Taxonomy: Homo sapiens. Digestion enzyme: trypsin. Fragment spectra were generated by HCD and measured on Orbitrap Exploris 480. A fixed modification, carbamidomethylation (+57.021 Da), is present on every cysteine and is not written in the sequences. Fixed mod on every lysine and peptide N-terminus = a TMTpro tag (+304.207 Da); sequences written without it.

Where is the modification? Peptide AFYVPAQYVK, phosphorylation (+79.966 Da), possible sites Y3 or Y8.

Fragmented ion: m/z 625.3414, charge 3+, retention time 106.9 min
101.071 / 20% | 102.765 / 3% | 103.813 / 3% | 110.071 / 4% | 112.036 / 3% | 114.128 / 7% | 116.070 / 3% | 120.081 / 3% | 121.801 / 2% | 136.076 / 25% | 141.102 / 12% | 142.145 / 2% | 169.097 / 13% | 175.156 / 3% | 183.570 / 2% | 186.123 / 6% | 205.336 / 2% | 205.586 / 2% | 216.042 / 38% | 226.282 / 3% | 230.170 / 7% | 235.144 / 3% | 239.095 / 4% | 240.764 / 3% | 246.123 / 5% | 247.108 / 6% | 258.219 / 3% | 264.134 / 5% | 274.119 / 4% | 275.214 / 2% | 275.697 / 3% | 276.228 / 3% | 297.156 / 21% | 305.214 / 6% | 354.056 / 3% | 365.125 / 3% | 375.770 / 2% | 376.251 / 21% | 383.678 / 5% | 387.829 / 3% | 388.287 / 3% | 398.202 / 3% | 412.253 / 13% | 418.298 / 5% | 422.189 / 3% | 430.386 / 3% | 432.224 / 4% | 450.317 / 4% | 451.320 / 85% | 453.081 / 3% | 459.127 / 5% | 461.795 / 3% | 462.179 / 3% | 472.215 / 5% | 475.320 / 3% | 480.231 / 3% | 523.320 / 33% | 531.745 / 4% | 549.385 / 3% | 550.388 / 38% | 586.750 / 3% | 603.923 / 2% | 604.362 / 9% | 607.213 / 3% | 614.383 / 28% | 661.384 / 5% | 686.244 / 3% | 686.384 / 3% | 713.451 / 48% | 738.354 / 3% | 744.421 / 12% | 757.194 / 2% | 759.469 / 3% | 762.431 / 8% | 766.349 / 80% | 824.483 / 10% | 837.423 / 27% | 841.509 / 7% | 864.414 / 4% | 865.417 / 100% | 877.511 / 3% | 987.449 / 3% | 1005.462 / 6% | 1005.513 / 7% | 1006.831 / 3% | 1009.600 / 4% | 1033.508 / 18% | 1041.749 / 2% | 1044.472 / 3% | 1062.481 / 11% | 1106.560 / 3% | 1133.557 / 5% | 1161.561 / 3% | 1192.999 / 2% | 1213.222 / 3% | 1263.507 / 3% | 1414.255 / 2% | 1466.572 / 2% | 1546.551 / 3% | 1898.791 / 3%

The ion evidence from y3+ at 713.451, b3+ at 766.349 and b4+ at 865.417 matches a modified Y3 and not a modification on Y8. Result: site Y3, AFY[+79.9663]VPAQYVK.

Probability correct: 99%
What each peak is: 865.417 = b4+; 451.320 = y1+; 766.349 = b3+; 713.451 = y3+; 216.042 = immonium Y(ph); 550.388 = y2+; 523.320 = b2+; 837.423 = a4+; 136.076 = immonium Y; 297.156 = internal PAQ; 376.251 = b1+; 101.071 = immonium Q; 1033.508 = b6+; 169.097 = internal PA; 141.102 = internal PA-CO; 824.483 = y4-NH3+; 841.509 = y4+; 1005.513 = a6+; 305.214 = cleaved tag; 1009.600 = y6+; 738.354 = a3+; 120.081 = immonium F; 1161.561 = b7+; 275.697 = y2++